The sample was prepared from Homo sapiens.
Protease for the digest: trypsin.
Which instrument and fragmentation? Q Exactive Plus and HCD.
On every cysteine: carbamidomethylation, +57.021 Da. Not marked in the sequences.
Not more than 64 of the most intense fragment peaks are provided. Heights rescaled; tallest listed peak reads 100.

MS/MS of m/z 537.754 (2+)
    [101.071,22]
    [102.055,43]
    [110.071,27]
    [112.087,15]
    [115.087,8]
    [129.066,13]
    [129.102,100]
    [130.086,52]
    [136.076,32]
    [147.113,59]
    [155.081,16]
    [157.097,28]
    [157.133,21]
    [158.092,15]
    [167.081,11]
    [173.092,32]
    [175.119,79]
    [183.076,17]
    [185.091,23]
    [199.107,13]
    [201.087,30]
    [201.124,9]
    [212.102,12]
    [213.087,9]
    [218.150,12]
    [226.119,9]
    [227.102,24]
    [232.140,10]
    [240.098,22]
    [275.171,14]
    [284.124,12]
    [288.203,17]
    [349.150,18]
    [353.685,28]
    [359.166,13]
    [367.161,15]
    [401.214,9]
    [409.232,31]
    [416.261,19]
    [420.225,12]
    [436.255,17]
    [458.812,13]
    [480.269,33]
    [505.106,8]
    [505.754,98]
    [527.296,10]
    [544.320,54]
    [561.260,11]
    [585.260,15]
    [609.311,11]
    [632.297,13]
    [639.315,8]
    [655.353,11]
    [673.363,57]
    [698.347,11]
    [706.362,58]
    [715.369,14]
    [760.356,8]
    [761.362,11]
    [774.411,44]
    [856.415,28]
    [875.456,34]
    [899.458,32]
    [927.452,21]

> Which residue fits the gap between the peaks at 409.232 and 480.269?
Peak-to-peak difference 71.037; matches alanine (A), residue mass 71.037.

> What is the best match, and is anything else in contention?
[Gln->pyro-Glu]-QGAEPEAPHR
Assignment confidence: high

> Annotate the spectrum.
175.119 y1, 409.232 y3, 480.269 y4, 609.311 y5, 706.362 y6, 353.685 y6^2+, 240.098 b3, 158.092 y1-NH3, 212.102 a3, 101.071 imm. Q, 102.055 imm. E, 110.071 imm. H, 112.087 imm. R-NH3
Looks chimeric with: SDRPELTGAK/2 at m/z 537.28, with 147.113 y1, 218.150 y2, 275.171 y3, 359.166 b3, 585.260 b5, 698.347 b6, 856.415 b8, 927.452 b9